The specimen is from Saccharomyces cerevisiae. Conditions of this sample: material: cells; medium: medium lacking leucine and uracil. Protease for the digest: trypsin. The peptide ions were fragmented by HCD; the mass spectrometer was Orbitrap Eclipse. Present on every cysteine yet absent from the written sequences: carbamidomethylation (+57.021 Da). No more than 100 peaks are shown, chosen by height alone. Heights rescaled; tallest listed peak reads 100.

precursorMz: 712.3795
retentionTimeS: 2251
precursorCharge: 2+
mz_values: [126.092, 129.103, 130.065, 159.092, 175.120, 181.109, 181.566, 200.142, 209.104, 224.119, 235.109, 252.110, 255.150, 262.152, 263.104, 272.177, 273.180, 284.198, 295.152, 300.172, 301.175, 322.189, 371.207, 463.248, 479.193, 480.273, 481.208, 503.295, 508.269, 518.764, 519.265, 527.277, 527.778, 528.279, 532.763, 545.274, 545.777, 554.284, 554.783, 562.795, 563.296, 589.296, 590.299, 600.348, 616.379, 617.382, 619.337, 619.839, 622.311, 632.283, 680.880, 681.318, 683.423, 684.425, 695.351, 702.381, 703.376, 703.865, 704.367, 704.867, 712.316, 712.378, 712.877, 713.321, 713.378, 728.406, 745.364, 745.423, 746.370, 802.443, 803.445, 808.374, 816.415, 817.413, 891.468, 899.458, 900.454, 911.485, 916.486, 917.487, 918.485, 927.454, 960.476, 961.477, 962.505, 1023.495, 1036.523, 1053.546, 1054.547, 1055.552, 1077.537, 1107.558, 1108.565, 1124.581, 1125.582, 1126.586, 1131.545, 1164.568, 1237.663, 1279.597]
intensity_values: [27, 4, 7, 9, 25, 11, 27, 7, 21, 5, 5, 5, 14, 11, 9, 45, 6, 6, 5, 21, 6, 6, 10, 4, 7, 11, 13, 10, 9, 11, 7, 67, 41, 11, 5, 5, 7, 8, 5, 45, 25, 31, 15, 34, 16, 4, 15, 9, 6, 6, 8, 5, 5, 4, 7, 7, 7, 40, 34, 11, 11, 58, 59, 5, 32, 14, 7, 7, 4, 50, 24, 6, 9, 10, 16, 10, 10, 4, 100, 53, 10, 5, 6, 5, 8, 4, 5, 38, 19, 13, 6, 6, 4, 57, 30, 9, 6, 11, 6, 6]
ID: WLAHNGEINTLR (99%)
Mods: none; Molecular formula: C63H98N20O18; Error: +5.4 ppm; Explained intensity: 73%; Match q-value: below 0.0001; Protein match: Glutamate synthase [NADH] (GLT1, Q12680); Protein positions: 287-298; Taxon: Saccharomyces cerevisiae; Measured neutral mass: 1422.744 Da; Residues the ladder does not order: N9-L11
Ion assignments: 159.09 [Imm-W], 175.12 [y1], 181.11 [AH-CO internal], 209.10 [AH internal], 252.11 [HN internal], 272.18 [a2], 273.18 [a2 iso1], 300.17 [b2], 301.18 [b2 iso1], 322.19 [LAH internal], 371.21 [b3], 480.27 [a4], 503.30 [y4], 508.27 [b4], 518.76 [y9-NH3²⁺], 519.27 [y9-NH3²⁺ iso1], 527.28 [y9²⁺], 527.78 [y9²⁺ iso1], 528.28 [y9²⁺ iso2], 554.28 [y10-NH3²⁺], 554.78 [y10-NH3²⁺ iso1], 562.80 [y10²⁺], 563.30 [y10²⁺ iso1], 616.38 [y5], 617.38 [y5 iso1], 619.34 [y11²⁺], 619.84 [y11²⁺ iso1], 622.31 [b5], 703.38 [p-H2O²⁺], 703.87 [p-NH3²⁺], 704.37 [p-NH3²⁺ iso1], 704.87 [p-NH3²⁺ iso2], 712.38 [p²⁺], 712.88 [p²⁺ iso1], 713.38 [p²⁺ iso2], 745.42 [y6], 802.44 [y7], 803.45 [y7 iso1], 808.37 [b7], 899.46 [y8-NH3], 900.45 [y8-NH3 iso1], 916.49 [y8], 917.49 [y8 iso1], 918.49 [y8 iso2], 1036.52 [y9-NH3], 1053.55 [y9], 1054.55 [y9 iso1], 1055.55 [y9 iso2], 1107.56 [y10-NH3], 1108.57 [y10-NH3 iso1], 1124.58 [y10], 1125.58 [y10 iso1], 1126.59 [y10 iso2], 1237.66 [y11]